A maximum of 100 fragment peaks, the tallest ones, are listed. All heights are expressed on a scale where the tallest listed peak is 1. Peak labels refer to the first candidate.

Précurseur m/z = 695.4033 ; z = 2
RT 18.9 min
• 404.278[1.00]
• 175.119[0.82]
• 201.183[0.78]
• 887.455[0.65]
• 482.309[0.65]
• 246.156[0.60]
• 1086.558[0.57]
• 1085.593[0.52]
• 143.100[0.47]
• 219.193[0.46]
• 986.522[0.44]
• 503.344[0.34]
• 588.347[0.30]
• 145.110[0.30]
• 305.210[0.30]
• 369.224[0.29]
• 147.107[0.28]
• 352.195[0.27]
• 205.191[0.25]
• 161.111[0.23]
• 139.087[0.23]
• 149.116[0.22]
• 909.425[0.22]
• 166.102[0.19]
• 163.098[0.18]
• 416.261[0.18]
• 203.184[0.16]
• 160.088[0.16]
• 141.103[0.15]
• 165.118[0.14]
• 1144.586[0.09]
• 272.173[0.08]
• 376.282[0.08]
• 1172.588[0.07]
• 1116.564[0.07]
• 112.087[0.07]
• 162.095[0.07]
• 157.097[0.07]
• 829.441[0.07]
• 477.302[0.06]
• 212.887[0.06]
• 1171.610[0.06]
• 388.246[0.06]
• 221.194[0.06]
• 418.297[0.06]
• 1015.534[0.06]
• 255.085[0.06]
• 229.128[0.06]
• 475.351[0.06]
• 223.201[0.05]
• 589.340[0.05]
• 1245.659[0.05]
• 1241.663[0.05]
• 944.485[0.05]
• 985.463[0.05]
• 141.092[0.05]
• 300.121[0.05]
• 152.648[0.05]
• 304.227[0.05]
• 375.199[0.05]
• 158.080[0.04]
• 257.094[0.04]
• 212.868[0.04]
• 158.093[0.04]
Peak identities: {"175.12": "y1 +R", "246.16": "y2 +A", "588.35": "y5 +TLQ", "352.20": "y6 2+ +D", "887.46": "y8 +PS", "986.52": "y9 +V", "404.28": "b1 +(+304.21)-V", "503.34": "b2 +V", "158.09": "y1-NH3", "229.13": "y2-NH3", "376.28": "a1", "475.35": "a2", "300.12": "internal-PSD", "112.09": "immonium R-NH3", "305.21": "cleaved tag"}
Peptide candidates: {"(+304.21)-VVPSDTLQAR": "99%"}
Mods: an iTRAQ 8-plex tag on the N-terminus
Molecular formula: C53[13C]7H104N17[15N]O19
Calculated monoisotopic mass: 1388.7930 Da
Precursor error: -0.7 ppm
Matched intensity: 38%
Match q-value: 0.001
Precursor neutral mass: 1388.792 Da

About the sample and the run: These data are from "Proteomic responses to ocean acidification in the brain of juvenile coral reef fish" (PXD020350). Biological source: Acanthochromis polyacanthus. Sample details: material: whole brain; time: juvenile, 5 weeks old; extract: protein, tryptic peptides, SCX fractionated; mixed channels: control and elevated CO2 (short-term, long-term, inter-generational) for sensitive and tolerant parental phenotypes. Peptides were generated by digestion with trypsin. The instrument used was Q Exactive HF.